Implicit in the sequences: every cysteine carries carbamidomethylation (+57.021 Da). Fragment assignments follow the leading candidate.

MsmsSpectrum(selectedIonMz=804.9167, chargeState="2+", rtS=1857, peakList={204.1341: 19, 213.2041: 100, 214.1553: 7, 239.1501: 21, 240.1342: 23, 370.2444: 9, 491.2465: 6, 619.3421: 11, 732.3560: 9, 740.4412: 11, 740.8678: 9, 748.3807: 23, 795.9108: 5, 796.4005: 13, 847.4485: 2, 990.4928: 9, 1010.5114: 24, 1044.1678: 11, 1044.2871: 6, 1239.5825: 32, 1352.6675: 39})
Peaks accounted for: y2 at 204.1341; b2-H2O at 239.1501; b2-NH3 at 240.1342; b3 at 370.2444; y5 at 491.2465; y6 at 619.3421; y13-NH3(2+) at 732.3560; y13(2+) at 740.8678; y7 at 748.3807; prec-H2O(2+) at 795.9108; prec-NH3(2+) at 796.4005; y8 at 847.4485; b8 at 990.4928; y9 at 1010.5114; y11 at 1239.5825; y12 at 1352.6675
Putative IDs:
  KQINDYVEKGTQ(deam)GK (confidence 0.95)
Modified residues: deamidation on Q12; Chemical formula: C69H113N19O25; Share of listed intensity explained: 65%; Species: Homo sapiens; Order taken from the database: N4-D5, G10-Q12, G13-K14

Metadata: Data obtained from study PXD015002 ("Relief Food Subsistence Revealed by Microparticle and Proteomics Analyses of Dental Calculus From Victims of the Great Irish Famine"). The sample was taken from Homo sapiens. Sample details: material: dental calculus (archaeological). The digest was prepared with trypsin. These spectra were measured on Q Exactive.